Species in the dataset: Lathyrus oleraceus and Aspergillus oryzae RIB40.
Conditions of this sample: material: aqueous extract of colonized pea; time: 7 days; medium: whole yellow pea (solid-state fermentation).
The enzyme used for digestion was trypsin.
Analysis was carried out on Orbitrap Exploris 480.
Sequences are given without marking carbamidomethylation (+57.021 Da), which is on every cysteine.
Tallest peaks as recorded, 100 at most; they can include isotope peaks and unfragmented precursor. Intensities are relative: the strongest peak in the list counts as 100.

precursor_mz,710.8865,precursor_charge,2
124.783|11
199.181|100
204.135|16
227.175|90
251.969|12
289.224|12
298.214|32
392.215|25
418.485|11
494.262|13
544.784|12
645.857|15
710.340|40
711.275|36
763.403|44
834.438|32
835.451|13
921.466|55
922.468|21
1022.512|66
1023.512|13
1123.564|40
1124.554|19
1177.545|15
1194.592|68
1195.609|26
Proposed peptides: {"LLATTSAGNTVSTGK": "99%"}
PTMs: none | Calculated monoisotopic mass: 1419.7569 Da | Mass error: +1.1 ppm | Matched intensity: 72% | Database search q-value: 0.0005 | Organism: Aspergillus oryzae | Neutral mass: 1419.758 Da | Termini: one end was not made by the enzyme | Order taken from the database: G8-V11, S12-T13, G14-K15
What each peak is: a2 at 199.181 | b2 at 227.175 | y13 at 1194.592 | y11 at 1022.512 | y10 at 921.466 | y8 at 763.403 | y12 at 1123.564 | y9 at 834.438 | b3 at 298.214 | y4 at 392.215 | y10 M+1 at 922.468 | y2 at 204.135 | y11 M+1 at 1023.512